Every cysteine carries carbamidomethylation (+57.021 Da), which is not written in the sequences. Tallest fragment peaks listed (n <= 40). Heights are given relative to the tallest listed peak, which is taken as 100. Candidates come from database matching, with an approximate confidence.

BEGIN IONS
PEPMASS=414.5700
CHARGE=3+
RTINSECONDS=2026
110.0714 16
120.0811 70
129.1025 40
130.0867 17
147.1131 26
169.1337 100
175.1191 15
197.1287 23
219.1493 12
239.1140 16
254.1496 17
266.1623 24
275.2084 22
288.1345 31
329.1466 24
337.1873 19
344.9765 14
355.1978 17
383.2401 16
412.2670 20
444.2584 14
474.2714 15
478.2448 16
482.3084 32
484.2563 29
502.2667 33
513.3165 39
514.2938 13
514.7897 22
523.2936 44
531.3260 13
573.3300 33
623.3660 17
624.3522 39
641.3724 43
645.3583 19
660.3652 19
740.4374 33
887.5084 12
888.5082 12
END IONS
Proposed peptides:
1) PVGTFVQTHKK (90%)
Theoretical neutral mass: 1240.6928 Da
Error: -3.7 ppm
Intensity explained: 74%
Cleavages seen: 9 of 10
Protein: Transcription elongation factor A N-terminal and central domain-containing protein 2 (TCEANC2, Q96MN5)
Protein's organism: Homo sapiens
Order taken from the database: P1-V2
Annotation: {"imm. H": 110.0714, "imm. F": 120.0811, "y1-H2O": 129.1025, "y1-NH3": 130.0867, "y1": 147.1131, "a2": 169.1337, "b2": 197.1287, "int. TH": 239.1140, "b3": 254.1496, "int. HK": 266.1623, "y2": 275.2084, "b4-H2O": 337.1873, "b4": 355.1978, "y3": 412.2670, "y7(2+)": 444.2584, "a5": 474.2714, "b9(2+)": 484.2563, "b5": 502.2667, "y4": 513.3165, "y9-H2O(2+)": 514.2938, "y9(2+)": 523.2936, "y5-H2O": 623.3660, "y5-NH3": 624.3522, "y5": 641.3724, "y6": 740.4374, "y7": 887.5084, "y7+i": 888.5082}

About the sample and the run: Species of origin: Homo sapiens. How were the ions fragmented? By HCD.